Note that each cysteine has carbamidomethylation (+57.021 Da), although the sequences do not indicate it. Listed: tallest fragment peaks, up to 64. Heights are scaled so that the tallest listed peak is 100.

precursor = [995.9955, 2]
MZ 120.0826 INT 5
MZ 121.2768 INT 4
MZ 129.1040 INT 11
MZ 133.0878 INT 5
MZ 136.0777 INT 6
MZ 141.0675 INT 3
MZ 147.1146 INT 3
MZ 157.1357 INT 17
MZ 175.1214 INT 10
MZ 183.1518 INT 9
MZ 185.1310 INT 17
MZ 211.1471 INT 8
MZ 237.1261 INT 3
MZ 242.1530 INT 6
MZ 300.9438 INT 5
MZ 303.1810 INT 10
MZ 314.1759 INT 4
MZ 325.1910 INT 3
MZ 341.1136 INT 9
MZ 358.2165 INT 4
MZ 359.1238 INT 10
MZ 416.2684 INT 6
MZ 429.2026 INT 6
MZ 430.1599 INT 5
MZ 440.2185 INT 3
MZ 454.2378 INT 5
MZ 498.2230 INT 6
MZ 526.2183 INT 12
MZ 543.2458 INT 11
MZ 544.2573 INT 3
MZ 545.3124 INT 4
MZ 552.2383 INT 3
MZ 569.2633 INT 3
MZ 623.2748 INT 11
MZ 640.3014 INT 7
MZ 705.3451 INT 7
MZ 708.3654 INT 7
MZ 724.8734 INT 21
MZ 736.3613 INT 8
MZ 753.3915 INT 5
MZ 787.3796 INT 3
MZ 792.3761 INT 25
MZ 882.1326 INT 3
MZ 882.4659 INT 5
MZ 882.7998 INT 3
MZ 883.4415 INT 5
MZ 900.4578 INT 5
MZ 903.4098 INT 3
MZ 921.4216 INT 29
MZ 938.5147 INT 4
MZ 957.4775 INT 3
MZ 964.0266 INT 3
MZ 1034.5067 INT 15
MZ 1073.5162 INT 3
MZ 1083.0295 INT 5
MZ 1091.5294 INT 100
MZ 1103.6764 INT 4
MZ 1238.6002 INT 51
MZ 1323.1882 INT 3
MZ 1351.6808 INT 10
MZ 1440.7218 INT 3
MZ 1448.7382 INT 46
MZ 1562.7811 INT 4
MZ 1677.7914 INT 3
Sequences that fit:
  AIEDNPLFGLESCEIQR 99%
Mods: only the fixed ones | Monoisotopic mass: 1989.9466 Da | Precursor error: +15.0 ppm | Bond coverage: 15 of 16 | Order not shown by the fragments: A1-I2
Annotated peaks:
- 120.0826: imm F
- 157.1357: a2
- 175.1214: y1
- 183.1518: int(PL-28)
- 185.1310: b2
- 211.1471: int(PL)
- 242.1530: int(IQ)
- 303.1810: y2
- 314.1759: b3
- 325.1910: int(NPL)
- 341.1136: int(EDN-18)
- 358.2165: int(PLF)
- 359.1238: int(EDN)
- 416.2684: y3
- 429.2026: b4
- 440.2185: int(DNPL)
- 526.2183: b5-17
- 543.2458: b5
- 545.3124: y4
- 623.2748: b6-17
- 640.3014: b6
- 705.3451: y5
- 724.8734: y12^2+
- 736.3613: b7-17
- 753.3915: b7
- 792.3761: y6
- 900.4578: b8
- 903.4098: y7-18
- 921.4216: y7
- 957.4775: b9
- 1034.5067: y8
- 1073.5162: y9-18
- 1091.5294: y9
- 1238.6002: y10
- 1351.6808: y11
- 1448.7382: y12
- 1562.7811: y13

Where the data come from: The protease used was trypsin. Run on Q Exactive HF-X, fragmented with HCD.